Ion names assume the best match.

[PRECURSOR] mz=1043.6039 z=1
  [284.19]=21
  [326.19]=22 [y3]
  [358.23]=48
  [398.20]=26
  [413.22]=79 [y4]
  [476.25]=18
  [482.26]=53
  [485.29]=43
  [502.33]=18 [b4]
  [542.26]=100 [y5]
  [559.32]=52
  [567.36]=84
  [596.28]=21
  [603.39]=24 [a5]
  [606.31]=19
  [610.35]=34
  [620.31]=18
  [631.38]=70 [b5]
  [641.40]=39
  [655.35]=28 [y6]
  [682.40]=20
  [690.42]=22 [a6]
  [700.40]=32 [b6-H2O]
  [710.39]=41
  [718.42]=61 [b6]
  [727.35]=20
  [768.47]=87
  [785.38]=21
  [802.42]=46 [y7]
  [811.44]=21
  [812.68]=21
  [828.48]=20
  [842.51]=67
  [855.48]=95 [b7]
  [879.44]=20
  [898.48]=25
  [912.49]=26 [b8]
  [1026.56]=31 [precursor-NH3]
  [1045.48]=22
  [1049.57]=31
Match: KIFLESHGI (0.99)
Modifications: none; Intensity explained: 42%; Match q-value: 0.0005; Taxon: Homo sapiens; Measured neutral mass: 1042.597 Da

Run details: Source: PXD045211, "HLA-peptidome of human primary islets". Organism(s): Homo sapiens. Experimental condition: material: pancreatic islets; clinical group: non-diabetic donor; treatment: none (untreated); extract: HLA class I-bound peptides (W6/32 immunoprecipitation). There was no protease digestion in this experiment. Data were collected on timsTOF SCP.